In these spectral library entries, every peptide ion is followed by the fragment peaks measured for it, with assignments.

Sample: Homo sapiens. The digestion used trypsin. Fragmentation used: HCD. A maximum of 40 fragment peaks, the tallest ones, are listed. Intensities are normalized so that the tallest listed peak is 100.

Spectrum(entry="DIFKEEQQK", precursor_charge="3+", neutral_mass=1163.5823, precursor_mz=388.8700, mz=np.array([120.08,129.10,130.09,140.07,141.10,145.10,147.11,156.10,168.07,175.12,183.11,185.09,187.11,201.12,203.10,229.12,231.10,231.15,240.13,255.15,257.16,258.14,272.17,275.17,276.17,369.14,385.22,386.21,405.22,456.17,458.25,485.35,532.27,545.28,643.31,644.30,656.32,661.32,674.33,789.41]), intensity=np.array([26,75,6,7,11,5,11,12,6,8,7,5,3,100,28,5,10,3,4,9,3,5,12,4,8,3,3,5,3,5,5,8,7,42,6,5,3,29,6,6]), assignment=["imm. F","y1-H2O","y1-NH3","","","","y1","","","","","","","a2","","b2","","","","","y2-H2O","y2-NH3","","y2","int FK","","y3-H2O","y3-NH3","int FKE","","","","y4","","y5-H2O","","","y5","","y6"])
P(correct): 99%

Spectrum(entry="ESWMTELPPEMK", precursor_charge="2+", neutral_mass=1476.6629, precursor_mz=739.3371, mz=np.array([120.08,132.08,136.08,147.11,159.09,187.09,274.12,278.15,289.16,290.13,324.16,367.14,385.15,388.23,403.16,440.19,455.20,473.21,475.22,504.25,516.19,519.27,534.21,576.29,583.29,599.23,601.30,617.24,714.38,728.27,746.28,746.40,825.43,841.35,843.43,857.43,859.37,874.46,944.48,1075.51]), intensity=np.array([2,2,4,3,28,5,3,8,6,2,4,7,25,5,10,7,3,9,3,10,7,2,2,22,11,11,100,7,20,11,3,12,2,2,13,2,6,4,29,9]), assignment=["","","","y1","imm. W","","int SW","y2","","","int PPE","","b3-H2O","","b3","","int PPEM","","","y4","b4-H2O","","b4","","y5-H2O","","y5","b5-H2O","y6","","b6-H2O","","y7-H2O","","y7","","b7-H2O","","y8","y9"])
P(correct): 99%

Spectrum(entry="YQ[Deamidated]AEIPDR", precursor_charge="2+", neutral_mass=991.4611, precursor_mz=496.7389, mz=np.array([111.04,116.07,119.05,129.06,129.10,136.08,147.04,155.08,157.11,158.09,173.09,175.12,181.10,183.08,201.09,202.09,213.09,213.99,220.10,230.11,247.11,255.02,265.12,273.12,288.20,293.11,312.12,314.17,327.17,364.15,370.17,387.20,483.26,493.19,500.28,611.32,629.33,700.37,811.40,829.41]), intensity=np.array([2,2,7,2,2,100,3,2,2,2,3,40,1,2,6,31,3,2,5,3,4,2,75,2,2,34,2,2,4,6,17,30,1,2,43,4,13,71,6,8]), assignment=["","","","","","imm. Y","","","y1-H2O","y1-NH3","int Q[Deamidated]A-CO","y1","","","int Q[Deamidated]A","","int PD","","","","","","a2","y2-NH3","","b2","","int AEI","","b3","y3-NH3","y3","y4-NH3","b4","y4","y5-H2O","y5","y6","y7-H2O","y7"])
P(correct): 99%

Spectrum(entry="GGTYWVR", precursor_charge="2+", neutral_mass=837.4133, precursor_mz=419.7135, mz=np.array([120.08,136.08,149.02,170.09,175.12,186.09,216.10,217.13,219.11,237.12,247.11,274.19,276.13,283.14,284.01,288.20,312.17,313.02,325.17,333.16,365.54,371.21,371.55,382.20,396.22,410.71,416.30,430.21,460.27,493.24,507.79,531.32,548.30,556.32,602.36,623.33,696.34,716.40,724.38,829.49]), intensity=np.array([40,25,36,9,25,9,7,3,11,12,4,24,4,14,8,4,4,9,4,23,3,19,8,20,3,7,19,6,100,3,10,12,3,15,10,55,3,12,8,9]), assignment=["","imm. Y","","","y1","","b3","","","","","y2","","","","","y4++","","","","","","","y6-H2O++","","p-H2O++","","","y3","","","","","","","y4","","","y5",""])
P(correct): 99%